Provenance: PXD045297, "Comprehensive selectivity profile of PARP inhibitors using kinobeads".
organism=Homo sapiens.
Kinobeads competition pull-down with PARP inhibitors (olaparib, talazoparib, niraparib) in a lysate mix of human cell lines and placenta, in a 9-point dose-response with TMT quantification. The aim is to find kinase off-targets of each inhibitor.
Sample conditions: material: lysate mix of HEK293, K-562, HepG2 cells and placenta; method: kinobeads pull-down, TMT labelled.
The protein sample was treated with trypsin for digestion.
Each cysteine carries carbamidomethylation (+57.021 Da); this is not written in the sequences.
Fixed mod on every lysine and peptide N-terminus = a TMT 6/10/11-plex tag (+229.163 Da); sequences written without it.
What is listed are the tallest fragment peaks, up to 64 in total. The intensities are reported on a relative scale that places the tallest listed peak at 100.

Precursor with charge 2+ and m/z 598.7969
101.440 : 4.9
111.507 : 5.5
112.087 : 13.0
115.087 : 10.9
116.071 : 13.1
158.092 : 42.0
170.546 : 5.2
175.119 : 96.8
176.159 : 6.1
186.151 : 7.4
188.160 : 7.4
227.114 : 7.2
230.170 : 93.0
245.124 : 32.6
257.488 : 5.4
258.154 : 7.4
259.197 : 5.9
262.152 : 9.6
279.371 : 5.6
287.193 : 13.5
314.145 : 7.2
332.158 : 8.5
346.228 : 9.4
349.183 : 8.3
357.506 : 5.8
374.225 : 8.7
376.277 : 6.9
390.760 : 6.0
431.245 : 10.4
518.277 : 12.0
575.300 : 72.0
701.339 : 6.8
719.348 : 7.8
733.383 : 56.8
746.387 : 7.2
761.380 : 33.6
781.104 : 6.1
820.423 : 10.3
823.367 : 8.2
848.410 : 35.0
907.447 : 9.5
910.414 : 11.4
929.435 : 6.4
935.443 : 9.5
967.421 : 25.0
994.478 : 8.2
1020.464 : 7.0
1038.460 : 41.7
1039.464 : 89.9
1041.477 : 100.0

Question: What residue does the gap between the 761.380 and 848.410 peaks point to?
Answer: The two peaks differ by 87.030; this matches serine (S), residue mass 87.032.

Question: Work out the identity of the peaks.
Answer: 175.119 y1+; 262.152 y2+; 349.183 y3+; 823.367 y8+; 910.414 y9+; 287.193 b1+; 374.225 b2+; 431.245 b3+; 518.277 b4+; 575.300 b5+; 761.380 b6+; 848.410 b7+; 935.443 b8+; 158.092 y1-NH3+; 245.124 y2-NH3+; 332.158 y3-NH3+; 259.197 a1+; 346.228 a2+; 733.383 a6+; 907.447 a8+; 112.087 imm(R-NH3); 230.170 tag ion

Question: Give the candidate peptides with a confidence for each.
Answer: GSGSGWSSSR
Confidence: very strong, 99%
Lower-ranked matches: n/a